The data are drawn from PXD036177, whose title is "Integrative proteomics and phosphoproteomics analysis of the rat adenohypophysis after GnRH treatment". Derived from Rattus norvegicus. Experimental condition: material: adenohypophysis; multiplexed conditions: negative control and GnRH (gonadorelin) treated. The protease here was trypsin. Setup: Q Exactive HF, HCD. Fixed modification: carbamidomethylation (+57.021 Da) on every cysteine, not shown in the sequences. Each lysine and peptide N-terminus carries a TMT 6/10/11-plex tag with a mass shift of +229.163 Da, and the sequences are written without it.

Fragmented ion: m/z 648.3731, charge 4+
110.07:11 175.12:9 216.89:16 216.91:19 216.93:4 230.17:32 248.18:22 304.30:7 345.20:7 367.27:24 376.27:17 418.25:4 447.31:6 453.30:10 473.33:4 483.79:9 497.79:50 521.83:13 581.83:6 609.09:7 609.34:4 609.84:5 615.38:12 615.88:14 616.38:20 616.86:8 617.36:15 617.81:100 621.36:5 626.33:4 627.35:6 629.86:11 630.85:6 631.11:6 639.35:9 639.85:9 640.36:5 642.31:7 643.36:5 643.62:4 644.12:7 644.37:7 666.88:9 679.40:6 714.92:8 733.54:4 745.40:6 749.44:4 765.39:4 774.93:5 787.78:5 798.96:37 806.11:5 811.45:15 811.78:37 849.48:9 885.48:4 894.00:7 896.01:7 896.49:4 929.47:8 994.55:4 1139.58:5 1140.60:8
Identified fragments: 376.27 y1 +K, 733.54 y2 +K, 367.27 y2^2, 453.30 y4^2 +GD, 521.83 y5^2 +H, 629.86 y7^2 +SE, 679.40 y8^2 +V, 714.92 y9^2 +A, 798.96 y11^2 +PA, 749.44 y14^3 +KYE, 345.20 b1 +D, 497.79 b4^2 +KYE, 581.83 b6^2 +PA, 617.36 b7^2 +A, 666.88 b8^2 +V, 774.93 b10^2 +SE, 929.47 b13^2 +HGD, 644.12 precursor-NH3^4, 110.07 immonium H, 230.17 whole tag, 644.37 precursor-NH3^4 M+1
Proposed sequence: DKYEPAAVSEHGDKK
Confidence: 99%
Modifications: only the fixed ones | Calculated mass: 2589.4574 Da | Mass error: +2.3 ppm | Share of listed intensity explained: 39% | Backbone bonds with an ion: 9 of 14 | Protein's organism: Rattus norvegicus | Measured neutral mass: 2589.463 Da